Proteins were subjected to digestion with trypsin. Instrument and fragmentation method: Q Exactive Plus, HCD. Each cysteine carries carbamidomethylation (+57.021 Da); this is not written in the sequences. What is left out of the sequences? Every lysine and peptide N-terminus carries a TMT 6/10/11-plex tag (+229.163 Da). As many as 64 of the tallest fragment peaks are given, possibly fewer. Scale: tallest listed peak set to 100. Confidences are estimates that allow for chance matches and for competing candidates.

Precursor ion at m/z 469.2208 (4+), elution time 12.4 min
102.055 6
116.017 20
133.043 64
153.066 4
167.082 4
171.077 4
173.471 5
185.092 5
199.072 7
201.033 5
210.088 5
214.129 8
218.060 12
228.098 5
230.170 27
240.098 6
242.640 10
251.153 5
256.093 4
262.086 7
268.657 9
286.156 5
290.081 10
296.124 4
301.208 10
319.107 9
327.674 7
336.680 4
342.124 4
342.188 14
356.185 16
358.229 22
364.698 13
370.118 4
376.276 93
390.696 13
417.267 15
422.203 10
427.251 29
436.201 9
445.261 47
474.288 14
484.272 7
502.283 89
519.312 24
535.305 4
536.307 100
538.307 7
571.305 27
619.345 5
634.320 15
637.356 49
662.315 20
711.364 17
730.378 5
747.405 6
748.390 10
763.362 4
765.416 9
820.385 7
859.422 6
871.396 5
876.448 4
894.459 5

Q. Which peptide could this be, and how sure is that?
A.
1) AGSGCTGCEQTCK [0.99]

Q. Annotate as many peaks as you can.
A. 376.276 is y1, 536.307 is y2, 268.657 is y2++, 637.356 is y3, 765.416 is y4, 894.459 is y5, 301.208 is b1, 358.229 is b2, 445.261 is b3, 502.283 is b4, 662.315 is b5, 763.362 is b6, 820.385 is b7, 619.345 is y3-H2O, 747.405 is y4-H2O, 748.390 is y4-NH3, 876.448 is y5-H2O, 427.251 is b3-H2O, 484.272 is b4-H2O, 417.267 is a3, 474.288 is a4, 634.320 is a5, 218.060 is int. GC, 262.086 is int. CT, 290.081 is int. CE, 319.107 is int. GCT, 102.055 is imm. E, 133.043 is imm. C(cam), 230.170 is whole tag

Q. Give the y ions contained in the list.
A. y1, y2, y3, y4 and y5.

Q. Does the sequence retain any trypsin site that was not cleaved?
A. Zero.